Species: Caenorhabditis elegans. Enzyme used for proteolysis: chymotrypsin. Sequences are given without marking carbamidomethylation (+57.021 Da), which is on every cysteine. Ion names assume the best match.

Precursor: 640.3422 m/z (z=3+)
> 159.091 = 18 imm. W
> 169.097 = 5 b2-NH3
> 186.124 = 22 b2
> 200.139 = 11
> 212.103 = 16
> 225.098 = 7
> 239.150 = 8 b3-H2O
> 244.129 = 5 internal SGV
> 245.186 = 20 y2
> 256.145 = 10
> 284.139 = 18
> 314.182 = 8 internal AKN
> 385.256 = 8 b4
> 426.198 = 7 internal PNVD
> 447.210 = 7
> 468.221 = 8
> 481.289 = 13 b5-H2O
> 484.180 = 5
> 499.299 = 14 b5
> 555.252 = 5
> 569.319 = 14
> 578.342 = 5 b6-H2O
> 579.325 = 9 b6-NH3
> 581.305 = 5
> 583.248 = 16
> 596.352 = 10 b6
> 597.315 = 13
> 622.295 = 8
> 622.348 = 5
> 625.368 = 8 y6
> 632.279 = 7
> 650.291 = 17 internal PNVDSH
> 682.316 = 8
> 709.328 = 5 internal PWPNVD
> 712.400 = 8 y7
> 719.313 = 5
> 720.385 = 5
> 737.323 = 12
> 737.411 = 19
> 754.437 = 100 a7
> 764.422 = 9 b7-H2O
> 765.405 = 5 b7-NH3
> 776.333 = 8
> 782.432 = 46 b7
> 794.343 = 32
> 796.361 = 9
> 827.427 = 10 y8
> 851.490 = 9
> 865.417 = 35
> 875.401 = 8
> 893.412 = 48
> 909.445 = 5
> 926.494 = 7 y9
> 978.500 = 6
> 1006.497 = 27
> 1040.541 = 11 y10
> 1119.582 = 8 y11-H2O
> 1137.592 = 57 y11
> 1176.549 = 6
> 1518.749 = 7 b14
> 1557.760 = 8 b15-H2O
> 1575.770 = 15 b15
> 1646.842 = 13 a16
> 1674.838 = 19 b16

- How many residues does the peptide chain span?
  The peptide has 18 residues.

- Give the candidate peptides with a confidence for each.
  1) GKAKNPWPNVDSHSGVLL: very high, 99%

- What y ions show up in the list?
  y2, y6, y7, y8, y9, y10 and y11.

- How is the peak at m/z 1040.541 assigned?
  The ion y10 accounts for m/z 1040.541: the last 10 residues (NVDSHSGVLL), charge 1+.

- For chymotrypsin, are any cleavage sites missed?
  The peptide has 1, after L17.

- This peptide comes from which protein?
  Probable citrate synthase, mitochondrial (cts-1, P34575), residues 394 to 411.